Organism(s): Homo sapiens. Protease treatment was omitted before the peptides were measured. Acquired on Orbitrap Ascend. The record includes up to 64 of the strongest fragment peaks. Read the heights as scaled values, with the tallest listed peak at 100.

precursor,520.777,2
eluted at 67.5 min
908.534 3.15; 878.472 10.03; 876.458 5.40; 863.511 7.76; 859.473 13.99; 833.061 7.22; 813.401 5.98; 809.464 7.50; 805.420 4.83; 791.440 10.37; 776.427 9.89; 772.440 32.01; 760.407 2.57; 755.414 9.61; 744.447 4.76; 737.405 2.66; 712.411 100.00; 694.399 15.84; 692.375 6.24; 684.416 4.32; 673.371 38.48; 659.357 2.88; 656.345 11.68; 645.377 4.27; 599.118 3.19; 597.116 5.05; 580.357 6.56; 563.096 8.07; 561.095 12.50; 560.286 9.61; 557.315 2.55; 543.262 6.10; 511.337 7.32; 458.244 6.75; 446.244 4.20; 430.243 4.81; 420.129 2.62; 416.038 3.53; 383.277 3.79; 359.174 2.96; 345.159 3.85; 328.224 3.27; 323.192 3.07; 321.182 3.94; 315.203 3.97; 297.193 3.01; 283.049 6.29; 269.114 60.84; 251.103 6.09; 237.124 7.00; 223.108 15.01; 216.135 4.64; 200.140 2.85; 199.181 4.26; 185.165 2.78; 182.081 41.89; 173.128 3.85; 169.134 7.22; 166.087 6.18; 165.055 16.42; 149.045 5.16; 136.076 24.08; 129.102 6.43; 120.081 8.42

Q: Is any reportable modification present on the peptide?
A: No modifications to list.

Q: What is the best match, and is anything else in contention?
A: SKVMNIVSY
Posterior probability: 0.99
Alternatives: -

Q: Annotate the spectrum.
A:
| m/z | ion |
|---|---|
| 136.076 | imm. Y |
| 182.081 | y1 |
| 216.135 | b2 |
| 251.103 | y2-H2O |
| 269.114 | y2 |
| 297.193 | b3-H2O |
| 315.203 | b3 |
| 345.159 | VMN internal |
| 359.174 | MNI internal |
| 430.243 | b8 2+ |
| 446.244 | b4 |
| 458.244 | VMNI internal |
| 543.262 | b5-NH3 |
| 560.286 | b5 |
| 645.377 | a6 |
| 656.345 | b6-NH3 |
| 673.371 | b6 |
| 744.447 | a7 |
| 755.414 | b7-NH3 |
| 772.440 | b7 |
| 859.473 | b8 |

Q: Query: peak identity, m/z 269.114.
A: The signal at m/z 269.114 is annotated y2: the last 2 residues (SY), charge 1+.

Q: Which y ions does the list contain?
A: y1 and y2.